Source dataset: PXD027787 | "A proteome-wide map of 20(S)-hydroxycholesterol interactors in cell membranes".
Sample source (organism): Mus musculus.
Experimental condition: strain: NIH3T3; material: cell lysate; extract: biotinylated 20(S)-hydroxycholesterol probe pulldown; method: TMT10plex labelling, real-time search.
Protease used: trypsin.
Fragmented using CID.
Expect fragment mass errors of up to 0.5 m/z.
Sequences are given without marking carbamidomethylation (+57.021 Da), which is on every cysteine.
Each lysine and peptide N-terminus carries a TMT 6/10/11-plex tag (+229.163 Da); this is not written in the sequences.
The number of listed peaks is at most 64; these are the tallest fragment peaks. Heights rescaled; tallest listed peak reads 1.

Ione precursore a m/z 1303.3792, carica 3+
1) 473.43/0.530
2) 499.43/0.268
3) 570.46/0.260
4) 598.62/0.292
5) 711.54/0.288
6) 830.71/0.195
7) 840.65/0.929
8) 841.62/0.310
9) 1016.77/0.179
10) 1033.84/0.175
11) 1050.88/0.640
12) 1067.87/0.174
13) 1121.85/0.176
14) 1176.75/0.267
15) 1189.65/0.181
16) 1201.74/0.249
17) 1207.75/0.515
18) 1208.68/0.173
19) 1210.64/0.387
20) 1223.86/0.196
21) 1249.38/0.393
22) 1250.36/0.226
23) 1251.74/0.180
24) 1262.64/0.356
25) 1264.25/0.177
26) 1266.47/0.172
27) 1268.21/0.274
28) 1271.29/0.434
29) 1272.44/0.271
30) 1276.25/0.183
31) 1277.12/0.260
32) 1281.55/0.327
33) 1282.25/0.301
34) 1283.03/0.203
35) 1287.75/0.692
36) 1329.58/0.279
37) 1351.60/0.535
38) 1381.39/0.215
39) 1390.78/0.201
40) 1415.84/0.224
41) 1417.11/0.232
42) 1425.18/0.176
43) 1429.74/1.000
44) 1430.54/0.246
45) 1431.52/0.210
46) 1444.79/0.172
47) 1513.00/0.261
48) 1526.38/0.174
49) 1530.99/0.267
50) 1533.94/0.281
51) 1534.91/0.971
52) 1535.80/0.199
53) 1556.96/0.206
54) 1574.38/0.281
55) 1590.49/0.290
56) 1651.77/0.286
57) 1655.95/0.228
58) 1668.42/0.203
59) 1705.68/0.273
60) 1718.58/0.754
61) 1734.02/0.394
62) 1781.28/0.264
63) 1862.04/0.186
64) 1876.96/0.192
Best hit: VIGVLEPLPPEDYTKLEFSDETFGSNVPK (99%)
PTMs: only the fixed ones
Precursor mass error: +1.1 ppm
Matched intensity: 55%
Cleavages seen: 14 of 28
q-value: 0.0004
From protein: Elongation factor G, mitochondrial (Gfm1, Q8K0D5)
Position in protein: 552-580
Precursor neutral mass: 3907.116 Da
Order not fixed by the main ion series: V1-I2, P7-L8, P10-E11, Y13-E17, F18-D20, T22-F23, G24-V27, P28-K29
Fragment matches: 473.43 [y2], 499.43 [b3], 570.46 [a4], 598.62 [b4], 711.54 [b5], 830.71 [y6], 840.65 [b6], 841.62 [b6 M+1], 1050.88 [b8], 1176.75 [b17²⁺], 1189.65 [y9-H2O], 1201.74 [y17-H2O²⁺], 1207.75 [y9], 1208.68 [y9 M+1], 1210.64 [y17²⁺], 1268.21 [y18²⁺], 1351.60 [b20²⁺], 1381.39 [y20²⁺], 1415.84 [b21²⁺], 1429.74 [y21²⁺], 1530.99 [b23-H2O²⁺], 1534.91 [y23²⁺], 1556.96 [y12], 1590.49 [y24-H2O²⁺], 1655.95 [y25²⁺], 1705.68 [y26²⁺], 1718.58 [b27²⁺], 1734.02 [y27²⁺]